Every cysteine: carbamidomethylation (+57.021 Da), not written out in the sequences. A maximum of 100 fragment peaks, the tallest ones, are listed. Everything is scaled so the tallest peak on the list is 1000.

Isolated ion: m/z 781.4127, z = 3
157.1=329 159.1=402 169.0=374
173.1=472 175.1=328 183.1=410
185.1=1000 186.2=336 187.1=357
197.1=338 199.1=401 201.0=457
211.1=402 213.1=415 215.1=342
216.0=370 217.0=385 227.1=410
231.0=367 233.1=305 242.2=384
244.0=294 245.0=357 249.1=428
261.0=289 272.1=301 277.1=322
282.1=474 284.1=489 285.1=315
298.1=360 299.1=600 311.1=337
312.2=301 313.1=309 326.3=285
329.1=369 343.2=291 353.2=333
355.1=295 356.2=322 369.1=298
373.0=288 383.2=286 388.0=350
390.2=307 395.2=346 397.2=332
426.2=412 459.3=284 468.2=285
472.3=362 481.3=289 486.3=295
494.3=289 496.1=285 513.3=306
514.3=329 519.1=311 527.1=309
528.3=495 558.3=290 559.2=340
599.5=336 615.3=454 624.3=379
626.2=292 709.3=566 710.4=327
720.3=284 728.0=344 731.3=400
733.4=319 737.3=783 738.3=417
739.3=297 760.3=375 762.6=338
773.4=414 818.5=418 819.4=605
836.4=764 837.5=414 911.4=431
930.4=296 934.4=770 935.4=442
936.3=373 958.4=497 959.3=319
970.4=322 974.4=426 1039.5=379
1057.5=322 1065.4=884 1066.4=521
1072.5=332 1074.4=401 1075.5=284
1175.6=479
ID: SPSAPLALVLSQLMDGFSMLEK[Label:13C(6)15N(2)], 0.99
Error: +0.4 ppm
Cleavages seen: 13 of 21
Organism: Homo sapiens
Ion assignments: 284.1: y2; 397.2: y3; 528.3: y4; 615.3: y5; 819.4: y7; 934.4: y8; 1065.4: y9; 185.1: b2; 272.1: b3; 343.2: b4; 624.3: b7; 737.3: b8; 369.1: b8²⁺; 836.4: b9; 762.6: b15²⁺; 720.3: b8-NH3; 157.1: a2; 244.0: a3; 738.3: b8 isotope; 837.5: b9 isotope; 935.4: y8 isotope; 1066.4: y9 isotope

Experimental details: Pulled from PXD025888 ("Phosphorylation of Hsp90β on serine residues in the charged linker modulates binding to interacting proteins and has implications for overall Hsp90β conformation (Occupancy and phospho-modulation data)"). Organism: Homo sapiens. The peptides were measured on Orbitrap Fusion. MS2 resolution: low (0.5 m/z tolerance).